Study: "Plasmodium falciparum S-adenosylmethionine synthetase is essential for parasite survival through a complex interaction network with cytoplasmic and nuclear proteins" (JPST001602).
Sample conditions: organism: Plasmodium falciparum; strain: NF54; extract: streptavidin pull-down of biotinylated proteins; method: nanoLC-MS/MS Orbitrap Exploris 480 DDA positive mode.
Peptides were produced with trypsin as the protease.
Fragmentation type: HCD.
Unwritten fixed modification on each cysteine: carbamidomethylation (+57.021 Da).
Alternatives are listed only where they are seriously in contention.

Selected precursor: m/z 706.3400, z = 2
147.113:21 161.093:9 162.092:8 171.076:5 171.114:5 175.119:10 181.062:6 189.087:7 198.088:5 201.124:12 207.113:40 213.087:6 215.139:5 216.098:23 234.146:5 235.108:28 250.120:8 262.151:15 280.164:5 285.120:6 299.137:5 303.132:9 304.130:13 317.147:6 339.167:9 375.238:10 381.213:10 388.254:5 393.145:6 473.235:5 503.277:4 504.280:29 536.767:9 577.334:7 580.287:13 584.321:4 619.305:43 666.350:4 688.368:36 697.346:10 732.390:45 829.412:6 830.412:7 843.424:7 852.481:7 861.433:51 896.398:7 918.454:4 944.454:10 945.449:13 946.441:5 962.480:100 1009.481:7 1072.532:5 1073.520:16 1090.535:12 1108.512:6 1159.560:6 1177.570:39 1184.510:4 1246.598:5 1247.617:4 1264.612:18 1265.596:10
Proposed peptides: {"FSSQTEIDEISR": "near certain, 99%"}
Theoretical neutral mass: 1410.6627 Da
Mass error: +2.0 ppm
Share of listed intensity explained: 70%
Bonds covered: 11 of 11
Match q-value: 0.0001
Observed mass: 1410.665 Da
Fragment ions:
* 175.119 = y1+
* 262.151 = y2+
* 375.238 = y3+
* 504.280 = y4+
* 619.305 = y5+
* 732.390 = y6+
* 861.433 = y7+
* 962.480 = y8+
* 1090.535 = y9+
* 1177.570 = y10+
* 1264.612 = y11+
* 235.108 = b2+
* 843.424 = y7-H2O+
* 945.449 = y8-NH3+
* 473.235 = y8-NH3++
* 1072.532 = y9-H2O+
* 1073.520 = y9-NH3+
* 536.767 = y9-H2O++
* 1159.560 = y10-H2O+
* 580.287 = y10-H2O++
* 1246.598 = y11-H2O+
* 304.130 = b3-H2O+
* 207.113 = a2+
* 198.088 = internal SQ-H2O
* 201.124 = internal IS
* 216.098 = internal SQ
* 285.120 = internal SSQ-H2O
* 299.137 = internal SQT-H2O
* 303.132 = internal SSQ
* 317.147 = internal SQT